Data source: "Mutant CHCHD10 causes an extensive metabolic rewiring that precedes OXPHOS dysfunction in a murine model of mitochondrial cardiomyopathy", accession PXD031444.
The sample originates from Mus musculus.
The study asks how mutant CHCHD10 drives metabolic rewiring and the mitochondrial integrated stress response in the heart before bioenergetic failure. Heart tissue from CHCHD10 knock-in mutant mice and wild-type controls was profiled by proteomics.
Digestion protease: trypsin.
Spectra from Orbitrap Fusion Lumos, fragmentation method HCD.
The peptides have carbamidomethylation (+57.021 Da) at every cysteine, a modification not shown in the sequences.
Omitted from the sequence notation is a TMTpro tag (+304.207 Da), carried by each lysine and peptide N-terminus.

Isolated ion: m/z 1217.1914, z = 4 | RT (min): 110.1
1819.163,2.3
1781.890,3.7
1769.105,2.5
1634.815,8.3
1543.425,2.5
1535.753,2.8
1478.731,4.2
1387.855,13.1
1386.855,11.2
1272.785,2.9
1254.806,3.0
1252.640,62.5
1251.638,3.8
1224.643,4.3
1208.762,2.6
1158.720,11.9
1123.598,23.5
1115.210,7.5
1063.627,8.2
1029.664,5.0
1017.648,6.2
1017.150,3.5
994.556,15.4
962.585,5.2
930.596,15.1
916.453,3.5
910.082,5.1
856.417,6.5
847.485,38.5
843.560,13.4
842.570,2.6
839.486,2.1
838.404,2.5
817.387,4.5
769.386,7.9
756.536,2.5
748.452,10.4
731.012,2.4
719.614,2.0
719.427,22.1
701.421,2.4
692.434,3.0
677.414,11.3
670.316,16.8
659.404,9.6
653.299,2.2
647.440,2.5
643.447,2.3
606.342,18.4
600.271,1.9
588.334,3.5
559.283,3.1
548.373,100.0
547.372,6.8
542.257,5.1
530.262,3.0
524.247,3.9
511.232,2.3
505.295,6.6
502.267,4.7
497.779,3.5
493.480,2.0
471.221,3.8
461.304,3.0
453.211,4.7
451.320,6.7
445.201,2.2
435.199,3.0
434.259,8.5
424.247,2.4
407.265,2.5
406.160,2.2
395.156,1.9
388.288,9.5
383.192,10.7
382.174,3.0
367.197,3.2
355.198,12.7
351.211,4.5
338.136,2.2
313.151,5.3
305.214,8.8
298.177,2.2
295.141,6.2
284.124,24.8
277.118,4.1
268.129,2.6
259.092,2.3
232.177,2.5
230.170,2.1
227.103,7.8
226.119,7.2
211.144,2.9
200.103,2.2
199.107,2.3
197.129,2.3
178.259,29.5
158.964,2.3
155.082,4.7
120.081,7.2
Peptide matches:
1) EATLQFEEPEGVFPGASSAAQVSPVTIKPLITLTAEPK, probability 0.90
PTMs: only the fixed ones; Elemental formula: C203[13C]21H361N45[15N]6O67; Mass error: +8.8 ppm; Intensity explained: 72%; Backbone bonds with an ion: 23 of 37; Source protein: Titin (Ttn, A2ASS6); Taxon: Mus musculus; Neutral mass: 4864.736 Da
Annotation:
y1	451.320
y2	548.373
y3	677.414
y4	748.452
y6	962.585
y7	1063.627
y10	1386.855
y11	1819.163
y11^2+	910.082
y13^2+	1017.150
y15^2+	1115.210
y16^2+	1158.720
b1	434.259
b2	505.295
b3	606.342
b4	719.427
b5	847.485
b6	994.556
b7	1123.598
b8	1252.640
b10	1478.731
b11	1535.753
b12	1634.815
b13	1781.890
y3-H2O	659.404
y9-NH3	1272.785
b3-H2O	588.334
b4-H2O	701.421
a8	1224.643
int(PG)	155.082
int(PV)	197.129
int(EP-CO)	199.107
int(AQ)	200.103
int(PL)	211.144
int(PGA)	226.119
int(EP)	227.103
int(EE)	259.092
int(FE)	277.118
int(PEG)	284.124
int(PVT)	298.177
int(PGAS)	313.151
int(PEGV)	383.192
int(FEE)	406.160
int(PGASSA)	471.221
int(PEGVF)	530.262
int(IKP)	643.447
int(TIK)	647.440
int(IKPL)	756.536
int(PVTIK)	843.560
immonium F	120.081
intact tag	305.214
y13^2+ isotope	1017.648
y10 isotope	1387.855